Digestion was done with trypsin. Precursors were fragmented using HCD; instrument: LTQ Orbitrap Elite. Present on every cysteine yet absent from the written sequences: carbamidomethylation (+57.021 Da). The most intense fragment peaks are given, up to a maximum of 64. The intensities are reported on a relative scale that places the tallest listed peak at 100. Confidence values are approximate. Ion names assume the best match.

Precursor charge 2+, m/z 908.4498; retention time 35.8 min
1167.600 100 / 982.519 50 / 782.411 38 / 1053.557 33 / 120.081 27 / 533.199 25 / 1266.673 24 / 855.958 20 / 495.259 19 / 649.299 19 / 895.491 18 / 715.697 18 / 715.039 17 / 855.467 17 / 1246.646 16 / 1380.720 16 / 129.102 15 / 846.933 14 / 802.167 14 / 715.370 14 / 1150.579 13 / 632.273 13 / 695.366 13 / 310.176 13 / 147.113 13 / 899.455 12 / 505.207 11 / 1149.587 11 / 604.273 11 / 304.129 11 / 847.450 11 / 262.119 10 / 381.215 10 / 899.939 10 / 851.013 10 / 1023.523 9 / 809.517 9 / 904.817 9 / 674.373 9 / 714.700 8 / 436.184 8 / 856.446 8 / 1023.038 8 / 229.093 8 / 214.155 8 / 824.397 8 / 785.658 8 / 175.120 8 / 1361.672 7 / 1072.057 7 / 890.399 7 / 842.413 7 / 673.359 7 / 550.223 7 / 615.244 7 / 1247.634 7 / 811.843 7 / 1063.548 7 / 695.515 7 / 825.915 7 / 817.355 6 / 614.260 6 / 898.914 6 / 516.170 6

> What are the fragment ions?
m/z 147.113: y1
m/z 310.176: y2
m/z 381.215: y3
m/z 495.259: y4
m/z 695.366: y6
m/z 782.411: y7
m/z 895.491: y8
m/z 982.519: y9
m/z 1053.557: y10
m/z 1167.600: y11
m/z 1266.673: y12
m/z 1380.720: y13
m/z 436.184: b4
m/z 550.223: b5
m/z 649.299: b6
m/z 129.102: y1-18
m/z 1149.587: y11-18
m/z 1150.579: y11-17
m/z 304.129: b3-18
m/z 533.199: b5-17
m/z 632.273: b6-17
m/z 817.355: b8-17
m/z 899.455: prec-18^2
m/z 899.939: prec-17^2
m/z 229.093: int NN
m/z 262.119: int FN
m/z 120.081: imm F

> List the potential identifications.
SSFNNVNASISSINAYK (99%)

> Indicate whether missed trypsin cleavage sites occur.
Zero missed sites.

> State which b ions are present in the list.
b4, b5 and b6.

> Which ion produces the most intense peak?
The peak at m/z 1167.600 is assigned to y11, which represents the last 11 residues (NASISSINAYK), charge 1+.

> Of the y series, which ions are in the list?
y1, y2, y3, y4, y6, y7, y8, y9, y10, y11, y12 and y13.